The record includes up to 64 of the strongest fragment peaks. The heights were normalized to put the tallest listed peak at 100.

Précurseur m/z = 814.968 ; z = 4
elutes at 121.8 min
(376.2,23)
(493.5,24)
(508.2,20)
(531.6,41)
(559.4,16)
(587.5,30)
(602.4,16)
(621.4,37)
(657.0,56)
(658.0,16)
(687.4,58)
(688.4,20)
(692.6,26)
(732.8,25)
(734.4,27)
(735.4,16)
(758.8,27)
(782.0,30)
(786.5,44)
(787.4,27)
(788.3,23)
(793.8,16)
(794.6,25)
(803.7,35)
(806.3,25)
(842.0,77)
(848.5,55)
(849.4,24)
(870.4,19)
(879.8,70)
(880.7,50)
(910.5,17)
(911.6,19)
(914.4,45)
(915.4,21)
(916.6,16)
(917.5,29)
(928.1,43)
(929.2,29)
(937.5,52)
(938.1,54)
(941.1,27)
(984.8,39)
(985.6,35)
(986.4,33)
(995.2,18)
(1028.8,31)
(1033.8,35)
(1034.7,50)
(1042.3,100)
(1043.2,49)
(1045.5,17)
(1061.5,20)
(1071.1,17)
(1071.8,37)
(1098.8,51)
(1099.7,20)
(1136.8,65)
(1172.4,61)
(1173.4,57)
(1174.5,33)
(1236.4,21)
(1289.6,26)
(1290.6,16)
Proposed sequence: (+229.16)-ISEQVQFLDIK(+229.16)NPLGMHNLLAYVR (99%)
Chemical formula: C143[13C]8H244N36[15N]2O39S
Monoisotopic mass: 3255.8208 Da
Share of listed intensity explained: 60%
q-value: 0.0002
Species: Mus musculus
Precursor neutral mass: 3255.843 Da
Residues the ladder does not order: I1-E3, K11-N12, P13-L14, Y22-R24
Ions assigned: [(508.2, "y4"), (621.4, "y5"), (734.4, "y6"), (848.5, "y7"), (985.6, "y8"), (493.5, "y8++"), (587.5, "y10++"), (692.6, "y12++"), (928.1, "y14++"), (984.8, "y15++"), (657.0, "y15+++"), (1042.3, "y16++"), (1098.8, "y17++"), (732.8, "y17+++"), (1172.4, "y18++"), (782.0, "y18+++"), (1236.4, "y19++"), (559.4, "b3"), (687.4, "b4"), (786.5, "b5"), (914.4, "b6"), (1061.5, "b7"), (1289.6, "b9"), (1071.1, "b15++"), (1136.8, "b16++"), (842.0, "b18+++"), (879.8, "b19+++"), (917.5, "b20+++"), (941.1, "b21+++"), (688.4, "b4 13C"), (735.4, "y6 13C"), (787.4, "b5 13C"), (849.4, "y7 13C"), (915.4, "b6 13C"), (1290.6, "b9 13C")]

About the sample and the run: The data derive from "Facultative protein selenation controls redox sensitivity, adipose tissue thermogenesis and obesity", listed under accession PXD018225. The sample was taken from Mus musculus. The digest was prepared with trypsin. Mass spectrometer LTQ Orbitrap Velos, fragmentation CID. Fragment m/z values are accurate only to about 0.5.